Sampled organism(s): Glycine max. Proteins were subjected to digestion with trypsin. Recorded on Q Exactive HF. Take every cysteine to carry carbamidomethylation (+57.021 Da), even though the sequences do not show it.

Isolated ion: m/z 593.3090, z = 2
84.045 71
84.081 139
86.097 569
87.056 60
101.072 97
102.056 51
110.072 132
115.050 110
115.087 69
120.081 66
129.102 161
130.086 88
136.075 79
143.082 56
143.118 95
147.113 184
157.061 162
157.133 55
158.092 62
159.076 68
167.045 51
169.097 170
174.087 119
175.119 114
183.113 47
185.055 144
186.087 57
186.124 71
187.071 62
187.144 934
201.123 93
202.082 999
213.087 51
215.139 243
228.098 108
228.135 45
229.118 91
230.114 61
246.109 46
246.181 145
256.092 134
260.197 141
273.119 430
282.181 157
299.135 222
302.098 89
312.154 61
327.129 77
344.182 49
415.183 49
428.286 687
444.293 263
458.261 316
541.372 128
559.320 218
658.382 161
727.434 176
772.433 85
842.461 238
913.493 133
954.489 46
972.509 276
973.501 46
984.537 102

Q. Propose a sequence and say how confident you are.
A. SNAADGELPALK, 99%

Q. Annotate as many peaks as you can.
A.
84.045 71 imm E-18
84.081 139 imm K-17
86.097 569 imm L/I
87.056 60 imm N
101.072 97 n/a
102.056 51 imm E
110.072 132 n/a
115.050 110 n/a
115.087 69 internal AA-28
120.081 66 n/a
129.102 161 y1-18
130.086 88 y1-17
136.075 79 n/a
143.082 56 internal AA
143.118 95 n/a
147.113 184 y1
157.061 162 n/a
157.133 55 n/a
158.092 62 internal NA-28
159.076 68 internal AD-28
167.045 51 n/a
169.097 170 internal PA
174.087 119 a2
175.119 114 n/a
183.113 47 n/a
185.055 144 b2-17
186.087 57 internal NA
186.124 71 n/a
187.071 62 internal AD
187.144 934 n/a
201.123 93 n/a
202.082 999 b2
213.087 51 n/a
215.139 243 n/a
228.098 108 n/a
228.135 45 n/a
229.118 91 n/a
230.114 61 n/a
246.109 46 n/a
246.181 145 n/a
256.092 134 b3-17
260.197 141 y2
273.119 430 b3
282.181 157 internal LPA
299.135 222 n/a
302.098 89 internal DGE
312.154 61 n/a
327.129 77 b4-17
344.182 49 n/a
415.183 49 internal DGEL
428.286 687 y4
444.293 263 n/a
458.261 316 n/a
541.372 128 y5
559.320 218 n/a
658.382 161 n/a
727.434 176 y7
772.433 85 n/a
842.461 238 y8
913.493 133 y9
954.489 46 n/a
972.509 276 n/a
973.501 46 n/a
984.537 102 y10

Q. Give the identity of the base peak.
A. The ion observed at m/z 202.082 is b2. It represents the first 2 residues (SN), charge 1+.

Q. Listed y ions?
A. y1, y2, y4, y5, y7, y8, y9 and y10.